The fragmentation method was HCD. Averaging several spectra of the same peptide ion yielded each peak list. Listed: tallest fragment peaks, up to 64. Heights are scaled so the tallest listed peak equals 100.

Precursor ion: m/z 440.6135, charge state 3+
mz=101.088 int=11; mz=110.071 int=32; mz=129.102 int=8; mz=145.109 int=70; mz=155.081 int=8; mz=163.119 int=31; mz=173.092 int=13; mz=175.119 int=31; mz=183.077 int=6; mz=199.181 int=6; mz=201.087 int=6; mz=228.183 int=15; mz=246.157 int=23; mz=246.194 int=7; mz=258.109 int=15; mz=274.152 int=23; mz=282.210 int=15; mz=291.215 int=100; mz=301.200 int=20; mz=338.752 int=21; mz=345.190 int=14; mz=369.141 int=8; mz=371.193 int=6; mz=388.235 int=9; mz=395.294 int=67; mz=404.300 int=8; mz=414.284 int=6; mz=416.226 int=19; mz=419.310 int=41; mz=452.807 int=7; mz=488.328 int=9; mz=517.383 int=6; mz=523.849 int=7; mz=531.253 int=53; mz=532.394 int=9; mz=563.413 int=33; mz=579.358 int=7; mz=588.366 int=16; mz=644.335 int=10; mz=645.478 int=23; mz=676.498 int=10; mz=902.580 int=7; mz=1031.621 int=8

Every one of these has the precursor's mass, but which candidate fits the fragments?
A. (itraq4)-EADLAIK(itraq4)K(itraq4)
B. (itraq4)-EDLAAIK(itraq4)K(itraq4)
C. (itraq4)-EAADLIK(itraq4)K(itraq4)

Result: C, (itraq4)-EAADLIK(itraq4)K(itraq4).

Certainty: 99%
Assigned peaks: 291.215 [y1], 145.109 [whole tag], 395.294 [y4 2+], 531.253 [b4], 563.413 [y2], 246.157 [a1], 274.152 [b1], 338.752 [y3 2+], 416.226 [b3], 258.109 [int. AAD], 282.210 [y2 2+], 345.190 [b2], 676.498 [y3], 644.335 [b5], 488.328 [y6 2+], 388.235 [a3], 452.807 [y5 2+], 523.849 [y7 2+], 371.193 [int. AADL]